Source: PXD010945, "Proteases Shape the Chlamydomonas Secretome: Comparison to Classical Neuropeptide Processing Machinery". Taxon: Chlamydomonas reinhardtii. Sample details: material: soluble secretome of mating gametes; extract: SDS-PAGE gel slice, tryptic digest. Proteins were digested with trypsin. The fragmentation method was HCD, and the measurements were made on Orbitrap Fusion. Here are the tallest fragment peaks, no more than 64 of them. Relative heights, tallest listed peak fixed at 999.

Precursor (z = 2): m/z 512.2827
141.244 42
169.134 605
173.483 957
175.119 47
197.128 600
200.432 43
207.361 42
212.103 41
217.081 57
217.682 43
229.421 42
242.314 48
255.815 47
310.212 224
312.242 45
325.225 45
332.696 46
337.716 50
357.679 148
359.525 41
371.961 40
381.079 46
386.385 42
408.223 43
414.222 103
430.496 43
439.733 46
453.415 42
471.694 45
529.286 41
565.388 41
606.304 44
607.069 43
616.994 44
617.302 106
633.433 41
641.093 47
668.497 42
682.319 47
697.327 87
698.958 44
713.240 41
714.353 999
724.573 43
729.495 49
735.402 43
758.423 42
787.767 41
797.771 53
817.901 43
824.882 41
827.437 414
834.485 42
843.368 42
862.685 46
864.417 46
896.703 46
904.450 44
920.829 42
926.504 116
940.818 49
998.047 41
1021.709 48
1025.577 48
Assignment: PVLPNQAER
Reliability: confident, 99%
Not ruled out: n/a
PTMs: none; Monoisotopic mass: 1022.5509 Da; Precursor mass error: -0.0 ppm; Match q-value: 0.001; Precursor neutral mass: 1022.551 Da
Matched peaks:
m/z 169.134: a2
m/z 175.119: y1
m/z 197.128: b2
m/z 212.103: int PN
m/z 310.212: b3
m/z 357.679: y6++
m/z 414.222: y7++
m/z 617.302: y5
m/z 697.327: y6-NH3
m/z 714.353: y6
m/z 827.437: y7
m/z 926.504: y8